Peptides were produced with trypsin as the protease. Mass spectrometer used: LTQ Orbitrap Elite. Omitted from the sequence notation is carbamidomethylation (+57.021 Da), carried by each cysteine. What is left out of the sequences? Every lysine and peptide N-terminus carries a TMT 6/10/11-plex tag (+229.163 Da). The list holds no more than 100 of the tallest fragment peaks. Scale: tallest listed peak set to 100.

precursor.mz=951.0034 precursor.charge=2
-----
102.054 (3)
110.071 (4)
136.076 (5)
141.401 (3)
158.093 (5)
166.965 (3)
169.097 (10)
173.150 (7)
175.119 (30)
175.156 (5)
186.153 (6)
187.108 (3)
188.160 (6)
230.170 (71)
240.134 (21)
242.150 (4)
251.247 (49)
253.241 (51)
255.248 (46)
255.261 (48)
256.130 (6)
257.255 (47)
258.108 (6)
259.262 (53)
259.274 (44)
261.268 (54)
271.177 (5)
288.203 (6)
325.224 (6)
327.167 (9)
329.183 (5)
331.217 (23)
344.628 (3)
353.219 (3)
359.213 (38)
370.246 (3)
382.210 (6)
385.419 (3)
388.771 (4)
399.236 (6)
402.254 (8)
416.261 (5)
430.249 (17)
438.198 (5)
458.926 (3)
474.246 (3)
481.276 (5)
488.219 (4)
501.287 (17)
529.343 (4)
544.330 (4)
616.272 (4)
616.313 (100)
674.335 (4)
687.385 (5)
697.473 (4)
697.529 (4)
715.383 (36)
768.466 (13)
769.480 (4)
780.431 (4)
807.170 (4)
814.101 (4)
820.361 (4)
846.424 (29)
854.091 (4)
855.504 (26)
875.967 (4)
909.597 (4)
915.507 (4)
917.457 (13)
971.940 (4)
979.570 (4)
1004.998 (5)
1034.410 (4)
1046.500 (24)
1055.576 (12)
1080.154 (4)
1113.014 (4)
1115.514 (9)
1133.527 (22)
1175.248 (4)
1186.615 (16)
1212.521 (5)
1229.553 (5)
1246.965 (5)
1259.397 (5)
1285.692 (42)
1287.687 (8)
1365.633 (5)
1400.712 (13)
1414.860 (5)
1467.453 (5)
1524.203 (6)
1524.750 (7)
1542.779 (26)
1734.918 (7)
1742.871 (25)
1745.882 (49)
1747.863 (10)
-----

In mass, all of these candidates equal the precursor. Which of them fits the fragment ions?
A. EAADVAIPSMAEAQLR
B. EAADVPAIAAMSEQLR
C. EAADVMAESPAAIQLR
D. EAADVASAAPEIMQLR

It's C: EAADVMAESPAAIQLR. Matched b and y ions: 13 for A, 12 for B, 20 for C and 12 for D.

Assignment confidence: 99%
What each peak is: 616.313 (b4), 230.170 (tag ion), 1285.692 (y12), 359.213 (b1), 715.383 (b5), 175.119 (y1), 846.424 (b6), 1542.779 (y15), 855.504 (y8), 1046.500 (b8), 331.217 (a1), 1133.527 (b9), 240.134 (int. PAA), 501.287 (b3), 430.249 (b2), 1186.615 (y11), 1400.712 (y13), 768.466 (y7), 917.457 (b7), 1055.576 (y10), 327.167 (int. SPAA), 1115.514 (b9-H2O), 402.254 (a2), 256.130 (int. SPA), 399.236 (y3-NH3), 258.108 (int. AAD), 288.203 (y2), 481.276 (int. PAAIQ), 158.093 (y1-NH3), 687.385 (a5), 416.261 (y3), 271.177 (y2-NH3), 529.343 (y4), 102.054 (Imm-E), 353.219 (int. PAAI)